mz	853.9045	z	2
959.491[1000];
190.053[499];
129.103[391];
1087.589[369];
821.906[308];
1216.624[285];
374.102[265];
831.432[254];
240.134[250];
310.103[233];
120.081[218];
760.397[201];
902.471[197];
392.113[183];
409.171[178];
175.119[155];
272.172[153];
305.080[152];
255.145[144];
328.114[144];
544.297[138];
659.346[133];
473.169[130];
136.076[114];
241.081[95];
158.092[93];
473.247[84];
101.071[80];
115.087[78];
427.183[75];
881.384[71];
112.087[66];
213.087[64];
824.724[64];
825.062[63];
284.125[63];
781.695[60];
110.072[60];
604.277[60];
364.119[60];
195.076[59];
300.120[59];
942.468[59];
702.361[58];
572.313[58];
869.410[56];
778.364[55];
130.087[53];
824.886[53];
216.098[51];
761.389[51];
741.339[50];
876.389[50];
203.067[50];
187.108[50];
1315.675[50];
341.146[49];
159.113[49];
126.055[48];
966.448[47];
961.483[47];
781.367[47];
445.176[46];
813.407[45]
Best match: [Acetyl]-M[Oxidation]DSVEKGAATSVSNPR [99%]
PTMs: acetylation on the N-terminus and oxidation on M1
Calculated monoisotopic mass: 1705.7941 Da
Explained intensity: 65%
Backbone bonds with an ion: 14 of 15
Protein: N-acylneuraminate cytidylyltransferase (CMAS, Q8NFW8)
Neutral mass: 1705.794 Da
Order not fixed by the main ion series: S13-N14
Peak assignments:
112.087,imm(R-NH3)
158.092,y(1)-NH3
159.113,internal SV-CO
175.119,y(1)
187.108,internal SV
190.053,b(1)
203.067,internal DS
241.081,b(2)-CH4SO
255.145,y(2)-NH3
272.172,y(2)
305.080,b(2)
328.114,b(3)-CH4SO
364.119,a(3)
374.102,b(3)-H2O
392.113,b(3)
427.183,b(4)-CH4SO
473.169,b(4)-H2O
473.247,y(4)
544.297,y(11)^2+
572.313,y(5)
659.346,y(6)
741.339,b(7)-CH4SO
760.397,y(7)
821.906,precursor-CH4SO^2+
831.432,y(8)
902.471,y(9)
942.468,y(10)-NH3
959.491,y(10)
1087.589,y(11)
1216.624,y(12)

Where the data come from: The origin of the sample is Homo sapiens. Sample details: material: peripheral blood mononuclear cells; treatment: inflammatory stimulation plus dexamethasone; extract: nuclear proteins; method: Q Exactive LC-MS/MS. Proteins were cut into peptides with trypsin. Fragmentation method: HCD.